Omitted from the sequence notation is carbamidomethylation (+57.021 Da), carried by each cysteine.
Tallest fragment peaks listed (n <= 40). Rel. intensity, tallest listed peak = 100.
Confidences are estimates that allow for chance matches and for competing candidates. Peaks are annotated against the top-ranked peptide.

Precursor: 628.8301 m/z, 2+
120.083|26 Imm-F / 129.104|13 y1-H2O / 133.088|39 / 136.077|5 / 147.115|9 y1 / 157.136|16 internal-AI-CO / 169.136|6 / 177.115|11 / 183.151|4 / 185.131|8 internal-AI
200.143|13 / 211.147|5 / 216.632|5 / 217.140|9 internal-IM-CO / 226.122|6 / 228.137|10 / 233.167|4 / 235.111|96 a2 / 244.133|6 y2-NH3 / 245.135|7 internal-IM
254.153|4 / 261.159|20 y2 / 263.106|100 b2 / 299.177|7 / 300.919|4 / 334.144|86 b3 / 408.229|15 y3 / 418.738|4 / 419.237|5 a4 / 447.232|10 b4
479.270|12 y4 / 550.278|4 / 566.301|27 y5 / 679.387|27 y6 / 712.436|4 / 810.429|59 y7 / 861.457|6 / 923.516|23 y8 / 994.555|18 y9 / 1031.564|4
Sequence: DFAIMLSAFNK
Match probability: 0.99
Other possibilities: none in contention
Mods: none
Monoisotopic mass: 1255.6271 Da
Intensity explained: 80%
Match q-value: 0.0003
Neutral mass: 1255.646 Da

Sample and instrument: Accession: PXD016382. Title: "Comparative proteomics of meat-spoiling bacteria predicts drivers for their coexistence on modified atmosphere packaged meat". Recorded for this sample: material: bacterial cells; medium: meat simulation medium; time: exponential growth phase. The digest was prepared with trypsin. Run on Q Exactive HF-X, fragmented with HCD.